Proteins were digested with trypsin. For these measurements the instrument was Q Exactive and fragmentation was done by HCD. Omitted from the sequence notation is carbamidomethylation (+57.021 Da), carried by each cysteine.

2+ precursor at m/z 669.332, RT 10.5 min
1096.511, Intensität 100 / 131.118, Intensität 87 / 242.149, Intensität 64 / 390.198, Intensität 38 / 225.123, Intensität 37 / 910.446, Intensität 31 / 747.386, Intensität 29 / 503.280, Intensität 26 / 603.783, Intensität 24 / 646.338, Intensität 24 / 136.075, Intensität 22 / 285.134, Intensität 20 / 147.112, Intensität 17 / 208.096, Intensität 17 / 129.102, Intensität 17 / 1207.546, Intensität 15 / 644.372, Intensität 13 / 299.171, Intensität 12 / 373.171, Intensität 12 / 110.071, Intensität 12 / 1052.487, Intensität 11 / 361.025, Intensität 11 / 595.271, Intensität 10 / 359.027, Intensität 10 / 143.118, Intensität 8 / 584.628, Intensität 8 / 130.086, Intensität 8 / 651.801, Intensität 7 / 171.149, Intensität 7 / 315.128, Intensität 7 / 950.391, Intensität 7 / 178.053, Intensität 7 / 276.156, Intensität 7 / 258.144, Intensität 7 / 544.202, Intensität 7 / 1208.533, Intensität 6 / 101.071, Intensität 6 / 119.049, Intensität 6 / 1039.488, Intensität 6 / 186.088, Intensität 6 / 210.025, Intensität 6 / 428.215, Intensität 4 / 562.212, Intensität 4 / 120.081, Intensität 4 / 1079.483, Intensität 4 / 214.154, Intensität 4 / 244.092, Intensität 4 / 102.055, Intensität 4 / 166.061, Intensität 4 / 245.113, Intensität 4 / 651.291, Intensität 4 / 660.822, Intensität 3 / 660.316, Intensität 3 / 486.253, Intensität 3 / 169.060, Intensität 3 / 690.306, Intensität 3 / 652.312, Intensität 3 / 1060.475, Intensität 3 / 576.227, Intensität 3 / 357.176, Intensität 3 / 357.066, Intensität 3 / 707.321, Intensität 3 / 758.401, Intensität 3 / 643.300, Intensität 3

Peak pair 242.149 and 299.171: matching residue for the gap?
The match is glycine (G): gap 57.022, residue mass 57.021.

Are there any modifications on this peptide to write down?
Yes, it bears methylation on E7.

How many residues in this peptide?
11 residues in total.

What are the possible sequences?
* LQGEYTE(+14.02)LNEK (90%)

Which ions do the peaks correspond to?
101.071  immonium Q
102.055  immonium E
129.102  y1-H2O
130.086  y1-NH3
136.075  immonium Y
147.112  y1
186.088  internal QG
214.154  a2
225.123  b2-NH3
242.149  b2
244.092  internal NE
245.113  internal TE(+14.02)
258.144  y2-H2O
276.156  y2
299.171  b3
315.128  internal QGE
357.176  internal LNE
373.171  y3-NH3
390.198  y3
428.215  b4
486.253  y4-NH3
503.280  y4
603.783  y10-H2O^2+
646.338  y5
660.822  p-NH3^2+
747.386  y6
910.446  y7
1039.488  y8
1079.483  y9-NH3
1096.511  y9
1207.546  y10-NH3

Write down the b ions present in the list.
b2, b3 and b4.

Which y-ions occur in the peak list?
y1, y2, y3, y4, y5, y6, y7, y8 and y9.